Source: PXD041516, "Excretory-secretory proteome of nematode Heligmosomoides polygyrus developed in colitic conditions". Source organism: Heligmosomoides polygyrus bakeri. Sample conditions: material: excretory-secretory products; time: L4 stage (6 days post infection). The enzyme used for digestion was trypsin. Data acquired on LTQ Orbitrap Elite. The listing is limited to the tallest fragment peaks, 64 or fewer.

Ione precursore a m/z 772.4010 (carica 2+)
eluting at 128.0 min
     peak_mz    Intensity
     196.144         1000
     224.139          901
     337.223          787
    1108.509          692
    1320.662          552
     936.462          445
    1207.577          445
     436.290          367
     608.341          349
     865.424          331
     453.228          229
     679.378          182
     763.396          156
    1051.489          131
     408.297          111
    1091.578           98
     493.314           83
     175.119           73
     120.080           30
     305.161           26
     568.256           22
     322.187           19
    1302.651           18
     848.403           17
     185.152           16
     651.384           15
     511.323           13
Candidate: none found
Measured neutral mass: 1542.787 Da